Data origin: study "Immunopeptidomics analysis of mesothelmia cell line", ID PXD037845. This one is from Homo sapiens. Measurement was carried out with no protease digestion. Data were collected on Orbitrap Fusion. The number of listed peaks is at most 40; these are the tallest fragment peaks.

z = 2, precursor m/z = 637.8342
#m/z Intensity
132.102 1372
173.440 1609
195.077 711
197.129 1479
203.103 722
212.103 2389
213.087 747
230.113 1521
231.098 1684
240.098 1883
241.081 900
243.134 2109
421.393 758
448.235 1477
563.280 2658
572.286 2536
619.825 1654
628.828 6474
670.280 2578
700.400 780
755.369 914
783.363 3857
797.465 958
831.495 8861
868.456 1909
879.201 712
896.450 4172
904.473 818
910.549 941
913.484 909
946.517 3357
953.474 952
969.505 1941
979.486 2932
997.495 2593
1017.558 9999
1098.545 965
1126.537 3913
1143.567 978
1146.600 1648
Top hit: QEADSRLLTEI, 0.99
Mods: none | Formula: C53H91N15O21 | Monoisotopic mass: 1273.6514 Da | Backbone bonds with an ion: 6 of 10 | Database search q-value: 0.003 | Protein's organism: Homo sapiens | Stretches of unproven order: S5-L8, T9-E10
Peak labels: y(1)+ 132.102 | internal-TE-CO 203.103 | internal-TE-H2O 213.087 | a(2)+ 230.113 | internal-TE 231.098 | b(2)-H2O+ 240.098 | b(2)-NH3+ 241.081 | y(2)-H2O+ 243.134 | b(8)-H2O++ 448.235 | b(10)-H2O++ 563.280 | b(10)++ 572.286 | precursor-H2O++ 628.828 | b(6)-NH3+ 670.280 | b(7)-NH3+ 783.363 | y(7)+ 831.495 | b(8)-NH3+ 896.450 | b(8)+ 913.484 | y(8)+ 946.517 | b(9)-NH3+ 997.495 | y(9)+ 1017.558 | b(10)-NH3+ 1126.537 | b(10)+ 1143.567 | y(10)+ 1146.600